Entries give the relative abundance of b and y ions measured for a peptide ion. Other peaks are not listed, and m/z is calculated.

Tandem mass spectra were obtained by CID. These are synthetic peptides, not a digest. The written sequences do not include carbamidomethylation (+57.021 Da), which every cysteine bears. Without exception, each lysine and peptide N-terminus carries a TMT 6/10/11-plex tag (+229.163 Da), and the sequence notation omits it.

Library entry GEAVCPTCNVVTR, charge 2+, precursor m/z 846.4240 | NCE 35
276.167	2	y2
287.192	8	b1
374.692	2	y6++
375.235	4	y3
416.234	54	b2
473.742	6	y8++
474.303	8	y4
487.271	78	b3
553.758	1	y9++
586.340	81	b4
588.346	11	y5
746.370	100	b5
748.377	14	y6
849.425	1	y7
944.471	9	b7
946.477	77	y8
1104.502	7	b8
1106.508	90	y9
1205.577	32	y10
1218.544	12	b9
1276.614	47	y11
1317.613	14	b10
1405.656	3	y12
1416.681	13	b11
1517.729	14	b12

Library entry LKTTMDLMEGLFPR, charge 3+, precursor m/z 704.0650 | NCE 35
272.172	2	y2
343.254	3	b1
350.760	4	b2++
401.284	4	b3++
419.240	2	y3
451.807	10	b4++
481.760	1	y8++
517.328	6	b5++
532.324	2	y4
539.273	2	y9++
574.841	100	b6++
589.346	24	y5
604.794	2	y10++
631.383	34	b7++
655.318	3	y11++
696.903	4	b8++
718.388	8	y6
761.425	22	b9++
789.935	39	b10++
801.560	1	b3
846.477	17	b11++
849.429	9	y7
884.470	12	y13++
902.608	1	b4
920.012	15	b12++
962.513	25	y8
968.538	7	b13++
1033.648	5	b5
1077.540	5	y9
1148.675	1	b6
1208.580	4	y10
1261.759	1	b7
1309.628	2	y11
1410.676	1	y12

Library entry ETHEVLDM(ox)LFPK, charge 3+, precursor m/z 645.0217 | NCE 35
363.685	5	b4++
376.276	7	y1
413.219	9	b5++
469.761	4	b6++
473.328	100	y2
527.274	25	b7++
554.817	1	y7++
597.319	2	b3
600.792	46	b8++
604.352	1	y8++
620.397	31	y3
657.334	50	b9++
726.362	2	b4
730.868	58	b10++
733.481	6	y4
779.395	2	b11++
825.430	5	b5
880.516	3	y5
938.514	3	b6
995.543	3	y6
1053.541	3	b7
1108.627	1	y7

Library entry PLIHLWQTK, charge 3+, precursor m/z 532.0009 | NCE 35
239.165	2	y2++
303.195	1	y3++
345.729	100	b4++
376.276	20	y1
396.234	5	y4++
402.271	45	b5++
440.307	6	b2
452.776	2	y5++
477.323	58	y2
495.310	39	b6++
521.306	3	y6++
553.391	42	b3
559.340	47	b7++
605.382	71	y3
609.863	8	b8++
690.450	47	b4
791.461	45	y4
803.534	26	b5
904.545	5	y5
989.613	2	b6

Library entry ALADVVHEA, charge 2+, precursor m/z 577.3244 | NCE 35
356.156	18	y3
455.225	3	y4
468.279	69	b7++
532.801	100	b8++
554.293	10	y5
600.355	23	b4
699.424	17	b5
798.492	65	b6
935.551	3	b7

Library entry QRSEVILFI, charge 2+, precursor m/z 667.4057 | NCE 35
279.170	8	y2
365.706	7	b4++
415.240	8	b5++
471.782	26	b6++
514.330	11	b2
528.324	100	b7++
601.362	79	b3
730.405	3	b4
829.473	6	b5
942.557	18	b6
1055.641	26	b7
1202.709	3	b8

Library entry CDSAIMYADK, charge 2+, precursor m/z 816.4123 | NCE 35
376.276	92	y1
390.201	13	b1
491.303	16	y2
505.228	74	b2
562.340	23	y3
564.302	2	y8++
592.260	17	b3
663.297	41	b4
725.403	36	y4
776.381	57	b5
856.444	49	y5
907.422	44	b6
969.528	23	y6
1040.565	16	y7
1070.485	24	b7
1127.597	66	y8
1141.522	19	b8
1242.624	17	y9
1256.549	100	b9

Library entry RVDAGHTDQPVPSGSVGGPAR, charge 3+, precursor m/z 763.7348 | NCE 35
300.687	2	b3++
336.206	1	b4++
433.246	6	b6++
442.733	7	y10++
457.252	3	y5
483.770	4	b7++
492.267	2	y11++
541.283	100	b8++
556.320	3	y6
600.367	12	b3
605.312	54	b9++
643.352	3	y7
653.839	32	b10++
662.336	3	y14++
671.404	3	b4
700.374	10	y8
703.373	83	b11++
712.860	11	y15++
728.425	16	b5
751.899	8	b12++
781.390	5	y16++
787.406	4	y9
809.900	2	y17++
845.419	6	y18++
865.484	3	b6
867.442	3	b15++
884.458	86	y10
902.932	2	y19++
916.976	1	b16++
945.487	2	b17++
952.466	3	y20++
983.527	9	y11
1058.043	4	b20++
1080.580	26	y12
1081.559	19	b8
1208.638	15	y13
1209.617	15	b9
1323.665	2	y14

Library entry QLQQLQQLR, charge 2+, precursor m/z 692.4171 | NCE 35
288.203	7	y2
358.229	71	b1
416.262	12	y3
471.313	41	b2
544.320	22	y4
599.371	52	b3
657.404	23	y5
727.430	58	b4
785.463	32	y6
840.514	49	b5
913.521	68	y7
968.573	47	b6
1026.605	100	y8
1096.631	36	b7
1209.715	38	b8

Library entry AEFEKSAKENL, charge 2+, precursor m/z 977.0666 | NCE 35
301.207	2	b1
402.245	2	y5++
430.250	8	b2
575.829	1	b6++
577.318	4	b3
624.390	11	y7++
688.911	2	y8++
706.361	12	b4
732.445	9	y4
762.445	19	y9++
789.977	36	b8++
803.482	7	y5
826.967	10	y10++
854.498	55	b9++
890.514	23	y6
911.519	100	b10++
1063.619	12	b5
1150.651	5	b6
1221.688	7	b7
1247.772	14	y7
1376.815	5	y8
1523.883	8	y9
1652.926	3	y10

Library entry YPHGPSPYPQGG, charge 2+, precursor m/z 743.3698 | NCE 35
261.119	2	y3
358.172	54	y4
393.234	16	b1
434.729	2	b6++
483.256	3	b7++
490.286	2	b2
521.235	5	y5
564.787	47	b8++
613.314	8	b9++
618.288	27	y6
627.345	52	b3
677.343	72	b10++
684.367	22	b4
705.320	10	y7
705.854	28	b11++
781.419	2	b5
802.373	11	y8
859.394	29	y9
868.451	35	b6
996.453	1	y10
1093.506	16	y11
1128.568	100	b8

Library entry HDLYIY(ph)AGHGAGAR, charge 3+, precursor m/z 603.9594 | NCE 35
175.119	3	y1
184.118	2	b1++
216.122	9	y5++
241.632	3	b2++
246.156	2	y2
284.651	34	y6++
298.174	4	b3++
303.178	9	y3
313.162	16	y7++
348.680	13	y8++
367.229	6	b1
374.215	9	y4
379.705	26	b4++
431.236	67	y5
436.247	15	b5++
470.195	24	y9++
482.256	40	b2
526.737	34	y10++
557.762	63	b6++
568.295	45	y6
593.281	12	b7++
595.340	100	b3
608.269	3	y11++
621.792	6	b8++
625.316	60	y7
664.811	30	y12++
690.321	36	b9++
696.354	38	y8
718.832	19	b10++
722.324	6	y13++
754.350	14	b11++
758.403	69	b4
782.861	17	b12++
818.380	17	b13++
871.488	28	b5
939.383	47	y9
1052.467	10	y10
1114.517	7	b6
1185.554	6	b7
1215.531	2	y11
1242.576	15	b8

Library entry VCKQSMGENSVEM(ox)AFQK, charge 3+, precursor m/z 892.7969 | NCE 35
376.276	38	y1
487.797	12	b4++
504.334	25	y2
531.312	12	b5++
596.833	25	b6++
625.344	12	b7++
651.403	62	y3
689.865	38	b8++
722.440	50	y4
746.886	62	b9++
790.402	100	b10++
839.936	100	b11++
869.475	25	y5
904.458	100	b12++
977.975	50	b13++
998.518	38	y6
1013.494	50	b14++
1087.028	38	b15++
1174.576	12	y16++
1192.658	12	b6